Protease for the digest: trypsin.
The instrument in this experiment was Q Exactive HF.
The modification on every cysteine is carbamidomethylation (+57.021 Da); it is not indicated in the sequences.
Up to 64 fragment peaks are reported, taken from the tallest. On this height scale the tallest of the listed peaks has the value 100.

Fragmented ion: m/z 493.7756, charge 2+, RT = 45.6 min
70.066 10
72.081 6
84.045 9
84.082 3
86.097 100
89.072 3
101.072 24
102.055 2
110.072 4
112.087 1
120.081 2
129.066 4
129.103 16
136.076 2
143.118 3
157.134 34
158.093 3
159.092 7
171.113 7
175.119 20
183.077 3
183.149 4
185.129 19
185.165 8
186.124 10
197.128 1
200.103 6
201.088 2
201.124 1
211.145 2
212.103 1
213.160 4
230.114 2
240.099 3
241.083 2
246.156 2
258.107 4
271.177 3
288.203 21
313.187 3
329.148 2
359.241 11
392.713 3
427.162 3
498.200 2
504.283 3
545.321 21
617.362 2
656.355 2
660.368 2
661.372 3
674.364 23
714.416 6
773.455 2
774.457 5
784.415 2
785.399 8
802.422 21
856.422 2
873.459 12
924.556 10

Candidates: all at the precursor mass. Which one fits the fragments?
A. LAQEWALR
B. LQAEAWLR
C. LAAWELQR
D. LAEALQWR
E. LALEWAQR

Answer: A (LAQEWALR).

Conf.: very strong
Fragment ions: Imm-E-H2O = 84.045, Imm-L/I = 86.097, Imm-Q = 101.072, Imm-E = 102.055, Imm-R-NH3 = 112.087, a2+ = 157.134, y1-NH3+ = 158.093, Imm-W = 159.092, y1+ = 175.119, b2+ = 185.129, internal-AQ = 200.103, internal-QE-CO = 230.114, internal-QE-H2O = 240.099, internal-QE = 258.107, y2-NH3+ = 271.177, y2+ = 288.203, b3+ = 313.187, internal-AQE = 329.148, y3+ = 359.241, y6-H2O++ = 392.713, y4+ = 545.321, y5-H2O+ = 656.355, y5+ = 674.364, y6-H2O+ = 784.415, y6-NH3+ = 785.399, y6+ = 802.422, y7+ = 873.459